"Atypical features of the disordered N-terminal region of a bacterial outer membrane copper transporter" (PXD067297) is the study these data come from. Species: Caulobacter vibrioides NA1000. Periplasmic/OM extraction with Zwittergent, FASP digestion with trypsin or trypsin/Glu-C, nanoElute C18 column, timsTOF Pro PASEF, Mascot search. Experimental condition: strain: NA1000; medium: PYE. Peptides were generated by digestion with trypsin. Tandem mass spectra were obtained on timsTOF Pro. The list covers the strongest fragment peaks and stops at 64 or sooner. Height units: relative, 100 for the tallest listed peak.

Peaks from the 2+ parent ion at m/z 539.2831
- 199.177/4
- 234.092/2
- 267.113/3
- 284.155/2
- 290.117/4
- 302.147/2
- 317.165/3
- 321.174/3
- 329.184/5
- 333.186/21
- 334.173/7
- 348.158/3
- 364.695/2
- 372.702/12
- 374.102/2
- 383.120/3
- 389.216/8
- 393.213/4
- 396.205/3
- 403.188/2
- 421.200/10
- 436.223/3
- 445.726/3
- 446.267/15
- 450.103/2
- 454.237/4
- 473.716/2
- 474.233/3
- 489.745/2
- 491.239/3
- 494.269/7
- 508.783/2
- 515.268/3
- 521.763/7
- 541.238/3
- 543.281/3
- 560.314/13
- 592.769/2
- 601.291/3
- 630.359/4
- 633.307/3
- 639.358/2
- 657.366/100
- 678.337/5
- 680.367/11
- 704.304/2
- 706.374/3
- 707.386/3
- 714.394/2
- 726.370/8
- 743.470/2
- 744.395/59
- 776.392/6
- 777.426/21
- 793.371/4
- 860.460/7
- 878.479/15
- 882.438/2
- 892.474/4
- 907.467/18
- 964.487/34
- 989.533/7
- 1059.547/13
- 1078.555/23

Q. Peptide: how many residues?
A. It contains 10 residues.

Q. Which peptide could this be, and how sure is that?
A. LGYSPNLSAR
ID confidence: 0.99

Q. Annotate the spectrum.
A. 333.186 (y3) | 446.267 (y4) | 560.314 (y5) | 657.366 (y6) | 329.184 (y6++) | 744.395 (y7) | 372.702 (y7++) | 907.467 (y8) | 454.237 (y8++) | 964.487 (y9) | 334.173 (b3) | 421.200 (b4) | 543.281 (y5-NH3) | 639.358 (y6-H2O) | 445.726 (y8-NH3++) | 474.233 (y9-NH3++) | 393.213 (a4)